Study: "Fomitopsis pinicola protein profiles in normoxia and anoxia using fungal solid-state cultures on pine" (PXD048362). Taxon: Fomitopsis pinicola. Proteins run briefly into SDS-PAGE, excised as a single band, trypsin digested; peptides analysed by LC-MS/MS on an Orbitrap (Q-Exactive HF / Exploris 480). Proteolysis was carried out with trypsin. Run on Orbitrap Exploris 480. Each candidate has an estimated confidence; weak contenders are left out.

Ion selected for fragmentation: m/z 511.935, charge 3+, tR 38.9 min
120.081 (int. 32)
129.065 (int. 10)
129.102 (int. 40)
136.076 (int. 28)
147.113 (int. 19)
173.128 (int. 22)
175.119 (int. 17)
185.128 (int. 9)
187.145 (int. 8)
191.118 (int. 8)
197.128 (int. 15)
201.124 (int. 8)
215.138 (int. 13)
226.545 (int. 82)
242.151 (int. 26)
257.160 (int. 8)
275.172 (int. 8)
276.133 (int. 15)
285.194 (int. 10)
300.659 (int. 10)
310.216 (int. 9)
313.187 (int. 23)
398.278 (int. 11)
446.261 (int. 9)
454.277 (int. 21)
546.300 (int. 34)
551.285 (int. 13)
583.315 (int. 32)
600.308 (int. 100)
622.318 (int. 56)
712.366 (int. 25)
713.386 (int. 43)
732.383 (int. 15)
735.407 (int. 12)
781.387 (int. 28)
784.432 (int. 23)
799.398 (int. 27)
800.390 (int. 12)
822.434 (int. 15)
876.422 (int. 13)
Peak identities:
mz,ion
147.113,y1 +K
275.172,y2 +Q
551.285,y4 +EF
622.318,y5 +A
735.407,y6 +L
822.434,y7 +S
454.277,b4
583.315,b5 +E
712.366,b6 +E
799.398,b7 +S
129.102,y1-H2O
257.160,y2-H2O
781.387,b7-H2O
120.081,Imm-F
Shortlist: {"TRPVEESLAEFQK": "secure"}
Modified residues: none
Elemental formula: C67H108N18O23
Monoisotopic mass: 1532.7835 Da
Intensity explained: 37%
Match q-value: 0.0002
Neutral mass: 1532.783 Da